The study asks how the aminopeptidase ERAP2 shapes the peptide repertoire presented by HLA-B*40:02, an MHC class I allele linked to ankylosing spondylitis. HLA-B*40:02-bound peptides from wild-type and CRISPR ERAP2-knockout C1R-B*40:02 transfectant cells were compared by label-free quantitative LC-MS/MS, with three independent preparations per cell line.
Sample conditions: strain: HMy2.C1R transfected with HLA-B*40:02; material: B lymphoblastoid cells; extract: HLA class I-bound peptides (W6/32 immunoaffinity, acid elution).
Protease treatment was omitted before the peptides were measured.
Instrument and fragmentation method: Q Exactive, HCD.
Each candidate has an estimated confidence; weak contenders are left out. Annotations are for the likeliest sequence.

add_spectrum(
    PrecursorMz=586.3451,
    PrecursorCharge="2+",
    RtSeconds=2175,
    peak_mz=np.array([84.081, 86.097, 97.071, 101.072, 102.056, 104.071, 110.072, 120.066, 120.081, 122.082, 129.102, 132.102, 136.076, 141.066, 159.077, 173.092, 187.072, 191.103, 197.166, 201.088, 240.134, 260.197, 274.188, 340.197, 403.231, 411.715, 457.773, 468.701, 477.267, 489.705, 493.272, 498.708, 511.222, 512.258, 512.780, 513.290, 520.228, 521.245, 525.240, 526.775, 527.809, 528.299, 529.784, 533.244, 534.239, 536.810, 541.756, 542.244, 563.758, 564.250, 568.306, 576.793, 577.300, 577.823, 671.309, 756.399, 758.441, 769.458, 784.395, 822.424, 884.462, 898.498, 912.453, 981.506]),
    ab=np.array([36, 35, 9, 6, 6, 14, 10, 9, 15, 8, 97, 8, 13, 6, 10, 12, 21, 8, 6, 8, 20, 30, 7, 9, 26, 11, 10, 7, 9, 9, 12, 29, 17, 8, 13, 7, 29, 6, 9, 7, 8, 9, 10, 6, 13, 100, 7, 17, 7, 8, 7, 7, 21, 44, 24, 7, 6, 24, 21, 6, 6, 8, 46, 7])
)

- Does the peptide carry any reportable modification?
  No, there is none to report.

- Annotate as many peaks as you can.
  y2 +RV 274.188
y3 +E 403.231
y6 +LLE 758.441
y7²⁺ +R 457.773
b6 769.458
b7 +E 898.498
b8²⁺ +R 527.809
y8-H2O²⁺ 513.290
b2-H2O 240.134
immonium K-NH3 84.081
immonium L/I 86.097
immonium E 102.056

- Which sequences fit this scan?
  1. KERLLEERV | 99%